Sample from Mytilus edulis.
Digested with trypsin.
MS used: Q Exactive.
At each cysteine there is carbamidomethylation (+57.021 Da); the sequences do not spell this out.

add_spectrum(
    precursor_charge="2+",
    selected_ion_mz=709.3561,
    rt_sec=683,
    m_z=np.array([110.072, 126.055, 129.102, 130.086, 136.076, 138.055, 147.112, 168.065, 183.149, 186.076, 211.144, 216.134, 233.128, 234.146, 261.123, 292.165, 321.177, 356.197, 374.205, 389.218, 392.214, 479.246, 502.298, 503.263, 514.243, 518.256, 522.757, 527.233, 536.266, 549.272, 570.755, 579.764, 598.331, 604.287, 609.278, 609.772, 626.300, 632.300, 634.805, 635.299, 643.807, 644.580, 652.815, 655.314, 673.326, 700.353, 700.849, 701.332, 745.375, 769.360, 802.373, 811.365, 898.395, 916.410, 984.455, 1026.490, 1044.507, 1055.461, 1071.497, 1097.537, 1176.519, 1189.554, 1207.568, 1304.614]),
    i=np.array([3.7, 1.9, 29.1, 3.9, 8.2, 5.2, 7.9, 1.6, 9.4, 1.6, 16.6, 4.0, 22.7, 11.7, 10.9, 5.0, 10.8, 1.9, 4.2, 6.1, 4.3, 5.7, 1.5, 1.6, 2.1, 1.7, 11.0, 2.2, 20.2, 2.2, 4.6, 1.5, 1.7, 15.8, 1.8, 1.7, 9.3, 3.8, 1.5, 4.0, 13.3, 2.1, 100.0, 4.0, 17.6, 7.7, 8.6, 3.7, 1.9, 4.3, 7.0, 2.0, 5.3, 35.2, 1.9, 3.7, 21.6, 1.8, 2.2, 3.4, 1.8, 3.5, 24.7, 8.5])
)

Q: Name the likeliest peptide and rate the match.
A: IPYKNEHGSASSK
Est. probability: 99%

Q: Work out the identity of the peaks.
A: 110.07 imm H; 129.10 y1-H2O; 130.09 y1-NH3; 136.08 imm Y; 147.11 y1; 183.15 a2; 211.14 b2; 216.13 y2-H2O; 233.13 int(PY-CO); 234.15 y2; 261.12 int(PY); 292.17 int(YK); 321.18 y3; 356.20 b3-H2O; 374.21 b3; 389.22 int(PYK); 392.21 y4; 479.25 y5; 502.30 b4; 503.26 int(PYKN); 514.24 y10-NH3++; 518.26 y6-H2O; 522.76 y10++; 536.27 y6; 549.27 b10++; 598.33 b5-H2O; 604.29 y11++; 632.30 int(PYKNE); 643.81 y12-H2O++; 652.82 y12++; 655.31 y7-H2O; 673.33 y7; 700.35 precursor-H2O++; 700.85 precursor-NH3++; 769.36 int(PYKNEH); 802.37 y8; 898.40 y9-H2O; 916.41 y9; 1026.49 b9; 1044.51 y10; 1097.54 b10; 1189.55 y11-H2O; 1207.57 y11; 1304.61 y12

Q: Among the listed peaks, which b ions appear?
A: b2, b3, b4, b9 and b10.